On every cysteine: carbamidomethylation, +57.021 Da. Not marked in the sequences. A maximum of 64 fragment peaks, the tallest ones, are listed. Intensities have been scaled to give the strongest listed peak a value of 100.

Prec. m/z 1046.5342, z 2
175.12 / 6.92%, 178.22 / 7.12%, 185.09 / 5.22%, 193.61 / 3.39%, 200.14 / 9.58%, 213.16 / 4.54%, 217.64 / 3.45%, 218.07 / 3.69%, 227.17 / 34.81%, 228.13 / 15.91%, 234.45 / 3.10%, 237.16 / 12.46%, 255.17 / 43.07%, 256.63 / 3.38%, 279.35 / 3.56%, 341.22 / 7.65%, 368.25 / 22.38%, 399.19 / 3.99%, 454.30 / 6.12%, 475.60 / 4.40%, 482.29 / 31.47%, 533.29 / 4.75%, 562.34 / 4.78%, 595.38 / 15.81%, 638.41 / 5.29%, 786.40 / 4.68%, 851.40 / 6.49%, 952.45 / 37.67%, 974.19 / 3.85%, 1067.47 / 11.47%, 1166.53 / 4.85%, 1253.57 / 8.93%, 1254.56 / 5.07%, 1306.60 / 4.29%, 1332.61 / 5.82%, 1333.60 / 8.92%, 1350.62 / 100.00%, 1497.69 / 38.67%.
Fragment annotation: 175.12 y1 +R; 851.40 y8; 952.45 y9 +T; 1067.47 y10 +D; 1166.53 y11 +V; 1253.57 y12 +S; 1350.62 y13 +P; 1497.69 y14 +F; 255.17 b2 +[Acetyl]-LV; 368.25 b3 +L; 482.29 b4 +N; 595.38 b5 +I; 1332.61 y13-H2O; 1333.60 y13-NH3; 237.16 b2-H2O; 227.17 a2; 454.30 a4; 185.09 int. PS; 200.14 int. LN-CO; 213.16 int. VL; 228.13 int. LN; 341.22 int. LNI; 399.19 int. PSVD
ID: [Acetyl]-LVLNIFPSVDTGTCATSVR
Confidence in the match: 85%
Could also be: none of these (prob. 15%)
Chemical formula: C91H150N24O30S; Calculated monoisotopic mass: 2091.0670 Da; Mass error: -6.3 ppm; Share of listed intensity explained: 87%; Observed mass: 2091.054 Da

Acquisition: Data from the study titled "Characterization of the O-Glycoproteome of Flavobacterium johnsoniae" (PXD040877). organism=Flavobacterium johnsoniae UW101. Recorded for this sample: strain: UW101; material: soluble fraction; extract: SDS-PAGE gel bands, trypsin digest. Enzyme: trypsin. The experiment used Orbitrap Fusion Lumos as its mass spectrometer.